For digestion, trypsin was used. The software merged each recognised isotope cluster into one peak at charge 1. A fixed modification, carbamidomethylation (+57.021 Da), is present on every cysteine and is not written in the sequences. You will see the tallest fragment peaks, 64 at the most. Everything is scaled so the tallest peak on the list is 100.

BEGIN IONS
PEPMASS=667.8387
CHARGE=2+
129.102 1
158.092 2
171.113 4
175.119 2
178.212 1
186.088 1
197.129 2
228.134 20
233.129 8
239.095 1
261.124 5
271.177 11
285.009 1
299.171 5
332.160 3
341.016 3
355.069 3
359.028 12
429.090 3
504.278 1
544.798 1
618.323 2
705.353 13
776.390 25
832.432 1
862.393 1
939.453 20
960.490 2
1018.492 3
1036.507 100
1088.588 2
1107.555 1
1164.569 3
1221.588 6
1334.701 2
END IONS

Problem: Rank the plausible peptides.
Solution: LGGAPYASNSLER
Confidence: 99%
Also possible: none

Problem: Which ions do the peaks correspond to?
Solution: y1-NH3+ at 158.092; b2+ at 171.113; y1+ at 175.119; int GGA at 186.088; b3+ at 228.134; int PY-CO at 233.129; int PY at 261.124; a4+ at 271.177; b4+ at 299.171; int APY at 332.160; y4+ at 504.278; y5+ at 618.323; y6+ at 705.353; y7+ at 776.390; y8+ at 939.453; y9-H2O+ at 1018.492; y9+ at 1036.507; y11+ at 1164.569; y12+ at 1221.588